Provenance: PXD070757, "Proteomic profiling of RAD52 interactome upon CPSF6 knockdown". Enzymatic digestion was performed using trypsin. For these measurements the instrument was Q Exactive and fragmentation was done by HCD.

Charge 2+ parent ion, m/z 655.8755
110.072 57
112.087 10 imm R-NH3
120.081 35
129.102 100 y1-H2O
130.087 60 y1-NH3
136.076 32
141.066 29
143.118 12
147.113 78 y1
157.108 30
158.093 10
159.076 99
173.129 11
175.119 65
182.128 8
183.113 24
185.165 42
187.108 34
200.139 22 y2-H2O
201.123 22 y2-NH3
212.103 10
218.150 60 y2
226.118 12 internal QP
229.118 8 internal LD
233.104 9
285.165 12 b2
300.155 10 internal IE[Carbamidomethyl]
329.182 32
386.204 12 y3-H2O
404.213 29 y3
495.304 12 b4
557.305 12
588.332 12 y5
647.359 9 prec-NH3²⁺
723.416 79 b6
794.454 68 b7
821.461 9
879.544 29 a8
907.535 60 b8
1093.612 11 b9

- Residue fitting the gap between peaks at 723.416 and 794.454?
  The gap is 71.038, which matches alanine (A), residue mass 71.037.

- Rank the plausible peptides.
  RQPILDAIE[Carbamidomethyl]AK
Confidence: 90%

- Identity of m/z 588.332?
  What appears at m/z 588.332 is y5, namely the last 5 residues (AIEAK), charge 1+.

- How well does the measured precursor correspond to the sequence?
  Calculated m/z 655.8750 implies an error of +0.8 ppm.

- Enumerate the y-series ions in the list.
  y1, y2, y3 and y5.

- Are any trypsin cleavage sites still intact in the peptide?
  The enzyme failed to cut after R1, giving a count of 1.